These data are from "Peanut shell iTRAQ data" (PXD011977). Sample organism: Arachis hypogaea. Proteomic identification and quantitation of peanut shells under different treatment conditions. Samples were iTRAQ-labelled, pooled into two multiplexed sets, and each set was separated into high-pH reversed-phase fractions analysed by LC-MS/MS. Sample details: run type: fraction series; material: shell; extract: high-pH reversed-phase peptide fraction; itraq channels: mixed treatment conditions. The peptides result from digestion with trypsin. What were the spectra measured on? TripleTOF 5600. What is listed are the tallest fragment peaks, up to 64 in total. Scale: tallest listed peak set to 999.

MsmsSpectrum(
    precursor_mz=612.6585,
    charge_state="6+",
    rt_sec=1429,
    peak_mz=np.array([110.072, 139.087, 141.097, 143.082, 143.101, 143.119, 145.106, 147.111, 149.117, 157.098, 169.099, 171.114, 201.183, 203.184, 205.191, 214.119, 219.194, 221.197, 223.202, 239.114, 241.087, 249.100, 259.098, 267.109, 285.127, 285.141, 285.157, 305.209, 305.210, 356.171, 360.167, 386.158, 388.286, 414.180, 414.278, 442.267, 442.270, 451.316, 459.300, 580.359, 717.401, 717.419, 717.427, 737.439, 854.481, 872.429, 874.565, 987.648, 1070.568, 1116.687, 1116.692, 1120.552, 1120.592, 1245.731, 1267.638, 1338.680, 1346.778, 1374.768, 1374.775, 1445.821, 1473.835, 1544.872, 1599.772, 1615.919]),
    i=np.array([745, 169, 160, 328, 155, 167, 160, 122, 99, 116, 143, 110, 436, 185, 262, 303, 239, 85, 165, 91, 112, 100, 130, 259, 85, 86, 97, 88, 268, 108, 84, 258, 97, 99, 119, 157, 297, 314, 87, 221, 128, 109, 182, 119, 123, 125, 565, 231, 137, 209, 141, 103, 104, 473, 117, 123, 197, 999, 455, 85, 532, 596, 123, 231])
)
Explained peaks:
110.07  imm H
1544.87  b8
874.57  b2
1473.84  b7
1245.73  b5
1374.78  b6
143.08  internal-AA
451.32  y1
214.12  internal-AAA
442.27  b1
305.21  intact tag
267.11  internal-HE
987.65  b3
1615.92  b9
580.36  y2
1346.78  a6
143.12  internal-VA-CO
1116.69  b4
872.43  y13 2+
854.48  y4
1599.77  y11
1338.68  y8
737.44  b7 2+
414.28  a1
1267.64  y7
171.11  internal-VA
717.42  y3
356.17  internal-AFH
1120.59  y6
239.11  internal-HE-CO
Putative IDs:
1. [iTRAQ8plex]-HK[iTRAQ8plex]IEEEVAAAAAVGSGGFAFHEHHEK[iTRAQ8plex] - secure
Modifications: an iTRAQ 8-plex tag on the N-terminus, an iTRAQ 8-plex tag on K2 and an iTRAQ 8-plex tag on K26 | Calculated mass: 3669.9420 Da | Precursor error: -9.4 ppm | Explained intensity: 57% | Bond coverage: 18 of 25 | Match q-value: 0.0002